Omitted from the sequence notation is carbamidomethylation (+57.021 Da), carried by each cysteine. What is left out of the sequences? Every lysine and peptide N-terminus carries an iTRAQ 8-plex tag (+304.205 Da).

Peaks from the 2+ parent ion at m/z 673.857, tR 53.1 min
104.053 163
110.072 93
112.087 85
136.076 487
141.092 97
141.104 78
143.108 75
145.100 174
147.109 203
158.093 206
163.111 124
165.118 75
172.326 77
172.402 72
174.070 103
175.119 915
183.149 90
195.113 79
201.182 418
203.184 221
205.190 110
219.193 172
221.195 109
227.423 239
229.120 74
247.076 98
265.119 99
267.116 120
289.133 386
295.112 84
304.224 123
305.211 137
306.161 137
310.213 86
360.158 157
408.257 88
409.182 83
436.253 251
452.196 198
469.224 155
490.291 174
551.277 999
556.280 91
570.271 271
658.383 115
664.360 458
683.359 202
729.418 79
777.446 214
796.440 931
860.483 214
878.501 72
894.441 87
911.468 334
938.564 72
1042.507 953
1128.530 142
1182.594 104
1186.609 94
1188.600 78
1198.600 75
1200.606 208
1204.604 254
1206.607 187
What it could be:
1. MDILTYMR [99%]
Mods: only the fixed ones; Elemental formula: C52[13C]7H99N14[15N]O16S2; Share of listed intensity explained: 56%; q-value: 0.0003; Observed mass: 1345.699 Da; Stretches of unproven order: none
Assigned peaks: 104.053 imm M, 112.087 imm R-NH3, 136.076 imm Y, 158.093 y1-NH3, 175.119 y1, 229.120 int(DI), 265.119 int(TY), 267.116 int(YM-CO), 289.133 y2-NH3, 295.112 int(YM), 305.211 tag ion, 306.161 y2, 408.257 a1, 436.253 b1, 452.196 y3-NH3, 469.224 y3, 551.277 b2, 570.271 y4, 664.360 b3, 683.359 y5, 777.446 b4, 796.440 y6, 860.483 b5-H2O, 878.501 b5, 894.441 y7-NH3, 911.468 y7

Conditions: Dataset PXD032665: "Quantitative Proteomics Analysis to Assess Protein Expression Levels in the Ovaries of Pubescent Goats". Sample: Capra hircus. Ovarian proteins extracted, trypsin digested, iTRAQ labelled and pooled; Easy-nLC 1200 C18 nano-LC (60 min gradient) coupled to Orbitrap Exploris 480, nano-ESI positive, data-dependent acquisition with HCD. Conditions of this sample: strain: Anhui white goat; material: ovary; itraq mix: prepubertal and pubertal ovaries. The enzyme used for digestion was trypsin.